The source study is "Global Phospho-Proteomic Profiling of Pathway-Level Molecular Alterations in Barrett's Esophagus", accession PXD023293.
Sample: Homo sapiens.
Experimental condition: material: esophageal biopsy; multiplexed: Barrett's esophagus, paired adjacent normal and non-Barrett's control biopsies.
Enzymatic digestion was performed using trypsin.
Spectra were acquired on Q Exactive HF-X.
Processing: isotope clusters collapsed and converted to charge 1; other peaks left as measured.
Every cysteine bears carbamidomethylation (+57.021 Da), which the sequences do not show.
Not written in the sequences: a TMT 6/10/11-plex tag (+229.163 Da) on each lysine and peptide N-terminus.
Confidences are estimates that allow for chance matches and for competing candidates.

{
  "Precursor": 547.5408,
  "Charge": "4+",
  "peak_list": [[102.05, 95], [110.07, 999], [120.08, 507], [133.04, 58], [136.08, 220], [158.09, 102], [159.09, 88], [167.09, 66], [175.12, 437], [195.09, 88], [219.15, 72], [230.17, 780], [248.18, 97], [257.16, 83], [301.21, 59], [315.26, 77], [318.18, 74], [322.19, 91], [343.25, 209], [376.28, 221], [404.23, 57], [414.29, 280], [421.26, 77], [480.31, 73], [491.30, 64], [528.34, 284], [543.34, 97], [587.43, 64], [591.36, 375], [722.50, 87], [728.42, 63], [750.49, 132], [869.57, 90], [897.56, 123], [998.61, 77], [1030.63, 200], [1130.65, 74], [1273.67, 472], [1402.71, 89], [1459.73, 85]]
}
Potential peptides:
1. KYFTCDEGHGIFVR 0.99
Explained intensity: 73%
Bonds covered: 10 of 13
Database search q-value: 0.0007
Species: Homo sapiens
Observed mass: 2186.134 Da
Order not fixed by the main ion series: C5-D6, G10-I11, F12-V13
Peak assignments: 102.05: Imm-E, 110.07: Imm-H, 120.08: Imm-F, 133.04: Imm-C(cam), 136.08: Imm-Y, 158.09: y(1)-17, 167.09: internal GH-28, 175.12: y(1), 195.09: internal GH, 230.17: whole tag, 257.16: y(2)-17, 318.18: internal GIF, 404.23: y(3)-17, 421.26: y(3), 587.43: b(1), 591.36: y(5), 722.50: a(2), 728.42: y(6), 750.49: b(2), 869.57: a(3), 897.56: b(3), 998.61: b(4), 1273.67: b(6), 1402.71: b(7), 1459.73: b(8)